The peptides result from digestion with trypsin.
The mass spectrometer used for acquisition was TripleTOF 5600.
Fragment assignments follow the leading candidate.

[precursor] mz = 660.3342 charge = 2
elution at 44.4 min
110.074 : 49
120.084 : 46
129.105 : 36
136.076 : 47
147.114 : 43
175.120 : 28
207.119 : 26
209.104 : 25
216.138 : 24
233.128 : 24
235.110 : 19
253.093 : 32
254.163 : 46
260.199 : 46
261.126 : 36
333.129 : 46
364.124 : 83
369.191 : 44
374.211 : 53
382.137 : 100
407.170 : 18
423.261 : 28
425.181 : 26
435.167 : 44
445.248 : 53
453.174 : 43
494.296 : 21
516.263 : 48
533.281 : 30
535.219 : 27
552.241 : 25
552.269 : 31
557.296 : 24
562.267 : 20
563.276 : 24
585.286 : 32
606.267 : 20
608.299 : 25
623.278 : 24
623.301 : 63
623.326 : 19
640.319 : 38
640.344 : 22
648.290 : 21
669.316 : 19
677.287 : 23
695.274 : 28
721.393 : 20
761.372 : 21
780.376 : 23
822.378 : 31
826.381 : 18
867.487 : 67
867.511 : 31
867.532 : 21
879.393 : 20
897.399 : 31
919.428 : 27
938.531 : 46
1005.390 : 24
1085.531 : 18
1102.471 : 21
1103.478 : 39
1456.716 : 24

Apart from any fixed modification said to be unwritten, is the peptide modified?
Nope.

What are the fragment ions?
y(1)+ 147.114 | y(2)+ 260.199 | y(3)+ 423.261 | y(4)+ 494.296 | y(7)+ 867.487 | y(8)+ 938.531 | b(3)+ 382.137 | b(4)+ 453.174 | b(7)+ 826.381 | b(8)+ 897.399 | b(3)-H2O+ 364.124 | b(4)-H2O+ 435.167 | b(6)-H2O+ 695.274 | b(8)-H2O+ 879.393 | a(4)+ 425.181 | internal APYL 445.248 | internal PYLAYL 721.393 | imm(H) 110.074 | imm(Y) 136.076

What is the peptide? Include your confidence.
EDHAPYLAYLK (high, 99%)

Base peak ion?
Assignment for m/z 382.137: b(3)+, i.e. the first 3 residues (EDH), charge 1+.